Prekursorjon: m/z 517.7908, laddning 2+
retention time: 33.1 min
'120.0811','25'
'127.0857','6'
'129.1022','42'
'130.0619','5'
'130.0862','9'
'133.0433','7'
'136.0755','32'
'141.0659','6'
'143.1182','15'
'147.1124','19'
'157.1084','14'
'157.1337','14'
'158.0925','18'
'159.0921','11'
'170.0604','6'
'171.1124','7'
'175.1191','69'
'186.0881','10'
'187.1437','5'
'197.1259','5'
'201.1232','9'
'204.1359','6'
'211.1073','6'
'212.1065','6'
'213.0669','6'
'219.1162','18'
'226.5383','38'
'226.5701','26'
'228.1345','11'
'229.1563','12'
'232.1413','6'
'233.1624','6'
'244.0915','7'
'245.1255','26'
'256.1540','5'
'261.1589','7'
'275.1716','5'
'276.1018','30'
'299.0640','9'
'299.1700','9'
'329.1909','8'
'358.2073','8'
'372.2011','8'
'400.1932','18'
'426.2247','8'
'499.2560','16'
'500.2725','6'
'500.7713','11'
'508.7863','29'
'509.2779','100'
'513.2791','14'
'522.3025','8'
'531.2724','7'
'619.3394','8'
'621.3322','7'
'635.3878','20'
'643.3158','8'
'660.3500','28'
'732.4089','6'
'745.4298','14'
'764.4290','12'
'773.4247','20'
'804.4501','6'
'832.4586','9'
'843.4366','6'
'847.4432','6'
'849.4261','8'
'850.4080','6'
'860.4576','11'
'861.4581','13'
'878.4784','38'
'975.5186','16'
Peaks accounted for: 120.0811 [imm. F]; 157.1084 [y1-H2O+]; 158.0925 [y1-NH3+]; 175.1191 [y1+]; 201.1232 [int LS]; 233.1624 [int IF-CO]; 244.0915 [int NE]; 245.1255 [y2-NH3+]; 261.1589 [int IF]; 358.2073 [y3-NH3+]; 372.2011 [a3+]; 400.1932 [b3+]; 508.7863 [precursor-H2O++]; 509.2779 [precursor-NH3++]; 513.2791 [b4+]; 522.3025 [y4+]; 635.3878 [y5+]; 643.3158 [b5-NH3+]; 660.3500 [b5+]; 745.4298 [a6+]; 764.4290 [y6+]; 773.4247 [b6+]; 843.4366 [b7-NH3+]; 860.4576 [b7+]; 861.4581 [y7-NH3+]; 878.4784 [y7+]
Top candidate: RNEIFLSR
Est. probability: 99%
Modified residues: none
Formula: C45H75N15O13
Precursor mass error: +0.2 ppm
Bond coverage: 7 of 7
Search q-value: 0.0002

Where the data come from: Origin (species): Fervidobacterium changbaicum. Sample conditions: strain: CBS-1; genome: CP026721. Protein digestion was performed with trypsin. Acquired on Orbitrap Exploris 480.